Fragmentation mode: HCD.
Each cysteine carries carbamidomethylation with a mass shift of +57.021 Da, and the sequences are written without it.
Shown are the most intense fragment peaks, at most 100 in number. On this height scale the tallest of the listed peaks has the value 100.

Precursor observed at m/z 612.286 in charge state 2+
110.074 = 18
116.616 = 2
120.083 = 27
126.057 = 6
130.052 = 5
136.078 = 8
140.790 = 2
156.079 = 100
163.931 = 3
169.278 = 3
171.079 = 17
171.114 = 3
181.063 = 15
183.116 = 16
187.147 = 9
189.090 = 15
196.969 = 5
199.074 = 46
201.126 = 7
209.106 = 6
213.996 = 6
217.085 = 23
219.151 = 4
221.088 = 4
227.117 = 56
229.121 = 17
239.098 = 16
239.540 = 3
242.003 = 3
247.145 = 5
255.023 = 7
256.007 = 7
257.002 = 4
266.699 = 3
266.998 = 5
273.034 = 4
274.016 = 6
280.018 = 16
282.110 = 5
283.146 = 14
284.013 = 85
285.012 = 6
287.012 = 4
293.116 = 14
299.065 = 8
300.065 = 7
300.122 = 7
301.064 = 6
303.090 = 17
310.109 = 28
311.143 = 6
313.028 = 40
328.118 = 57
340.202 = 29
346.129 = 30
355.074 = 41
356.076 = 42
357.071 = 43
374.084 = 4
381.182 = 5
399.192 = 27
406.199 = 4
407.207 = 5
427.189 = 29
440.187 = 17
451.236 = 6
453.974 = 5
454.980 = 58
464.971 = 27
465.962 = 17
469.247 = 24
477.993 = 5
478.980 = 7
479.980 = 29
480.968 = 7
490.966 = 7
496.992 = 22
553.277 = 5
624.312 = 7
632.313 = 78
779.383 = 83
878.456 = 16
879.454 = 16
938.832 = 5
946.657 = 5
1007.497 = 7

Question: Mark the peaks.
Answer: 156.079: y1, 227.117: y2, 340.202: y3, 469.247: y4, 632.313: y5, 779.383: y6, 878.456: y7, 1007.497: y8, 217.085: b2, 346.129: b3, 209.106: y2-H2O, 451.236: y4-H2O, 199.074: b2-H2O, 328.118: b3-H2O, 427.189: b4-H2O, 189.090: a2, 201.126: internal EV-CO, 219.151: internal VF-CO, 229.121: internal EV, 247.145: internal VF, 283.146: internal FY-CO, 293.116: internal YE, 311.143: internal FY, 406.199: internal YEL, 440.187: internal FYE, 553.277: internal FYEL, 110.074: H immonium, 120.083: F immonium, 136.078: Y immonium, 879.454: y7 13C

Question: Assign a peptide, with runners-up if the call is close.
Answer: ESEVFYELAH [99%]

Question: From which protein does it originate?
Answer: Hypoxia-inducible factor 1-alpha (HIF1A, Q16665), residues 33 to 42.